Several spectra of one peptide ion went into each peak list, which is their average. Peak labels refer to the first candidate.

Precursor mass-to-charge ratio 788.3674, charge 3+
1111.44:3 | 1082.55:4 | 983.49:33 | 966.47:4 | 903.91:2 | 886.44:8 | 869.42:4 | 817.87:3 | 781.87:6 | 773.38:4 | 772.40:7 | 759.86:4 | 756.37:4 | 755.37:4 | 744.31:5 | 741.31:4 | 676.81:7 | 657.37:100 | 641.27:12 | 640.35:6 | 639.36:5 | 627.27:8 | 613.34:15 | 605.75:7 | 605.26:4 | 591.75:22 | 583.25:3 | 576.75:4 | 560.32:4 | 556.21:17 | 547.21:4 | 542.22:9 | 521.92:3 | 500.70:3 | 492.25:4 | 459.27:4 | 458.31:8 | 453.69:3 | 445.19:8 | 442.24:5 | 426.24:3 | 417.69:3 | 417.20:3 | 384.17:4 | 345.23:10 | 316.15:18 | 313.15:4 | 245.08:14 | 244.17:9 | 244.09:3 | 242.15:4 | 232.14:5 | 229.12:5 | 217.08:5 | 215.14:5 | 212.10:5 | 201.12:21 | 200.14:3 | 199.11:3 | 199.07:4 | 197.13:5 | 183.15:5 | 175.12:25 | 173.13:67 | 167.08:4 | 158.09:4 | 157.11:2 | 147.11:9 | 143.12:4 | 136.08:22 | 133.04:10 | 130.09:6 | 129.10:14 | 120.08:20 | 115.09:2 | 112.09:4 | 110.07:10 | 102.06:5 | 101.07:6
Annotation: y1 +R at 175.12, y2 +G at 232.14, y3 +L at 345.23, y4 +N at 459.27, y5 +T at 560.32, y6 +P at 657.37, y7 +D at 772.40, y8 +N at 886.44, y9 +P at 983.49, y9(2+) at 492.25, b2 +SL at 201.12, b3 +D at 316.15, b4 +E at 445.19, b10 at 1111.44, y1-H2O at 157.11, y1-NH3 at 158.09, y4-NH3 at 442.24, y6-H2O at 639.36, y6-NH3 at 640.35, y7-NH3 at 755.37, y8-NH3 at 869.42, y9-NH3 at 966.47, a2 at 173.13, a4 at 417.20, internal VP at 197.13, internal PT at 199.11, internal PN at 212.10, internal DE-CO at 217.08, internal LD at 229.12, internal LQ at 242.15, internal DE at 245.08, internal PTN at 313.15, internal PTNL at 426.24, imm(Q) at 101.07, imm(E) at 102.06, imm(R-NH3) at 112.09
Candidates, best first:
1) SLDELQDGSQVAVPNDPTNLGR plus a potassium ion in place of a proton (+37.956 Da), site not determined 0.99
Protein's organism: Escherichia coli

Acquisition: Species: Escherichia coli. The fragmentation method was HCD.